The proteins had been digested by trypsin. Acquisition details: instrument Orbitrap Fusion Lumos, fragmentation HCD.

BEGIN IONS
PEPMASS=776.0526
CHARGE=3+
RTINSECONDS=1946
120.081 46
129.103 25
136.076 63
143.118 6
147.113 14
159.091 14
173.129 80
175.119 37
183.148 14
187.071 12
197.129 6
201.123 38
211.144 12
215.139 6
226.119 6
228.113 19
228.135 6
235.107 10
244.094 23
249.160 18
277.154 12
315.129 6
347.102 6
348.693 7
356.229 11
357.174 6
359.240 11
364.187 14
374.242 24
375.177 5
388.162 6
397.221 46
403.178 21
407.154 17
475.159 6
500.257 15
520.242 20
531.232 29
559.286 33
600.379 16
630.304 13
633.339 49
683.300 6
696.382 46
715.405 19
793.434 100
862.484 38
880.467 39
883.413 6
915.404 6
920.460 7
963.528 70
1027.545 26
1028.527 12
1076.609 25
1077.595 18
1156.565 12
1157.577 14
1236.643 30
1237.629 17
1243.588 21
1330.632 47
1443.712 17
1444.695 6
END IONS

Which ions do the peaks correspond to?
175.119 is y1+ | 500.257 is y4+ | 696.382 is y6+ | 348.693 is y6++ | 793.434 is y7+ | 397.221 is y7++ | 880.467 is y8+ | 1027.545 is y9+ | 1156.565 is y10+ | 1243.588 is y11+ | 1330.632 is y12+ | 1443.712 is y13+ | 201.123 is b2+ | 364.187 is b3+ | 883.413 is b7+ | 173.129 is a2+ | 197.129 is PV internal | 235.107 is FS internal | 244.094 is DQ internal | 249.160 is IY-CO internal | 277.154 is IY internal | 357.174 is LDQ internal | 407.154 is DQY internal | 520.242 is YLDQ internal | 120.081 is F immonium | 136.076 is Y immonium | 1157.577 is y10+ M+1

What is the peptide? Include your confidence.
  SIYLDQYISSEFSPPVTSHR	99%

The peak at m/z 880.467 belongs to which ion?
What appears at m/z 880.467 is y8+, namely the last 8 residues (SPPVTSHR), charge 1+.

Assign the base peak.
m/z 793.434 is labelled y7+, which refers to the last 7 residues (PPVTSHR), charge 1+.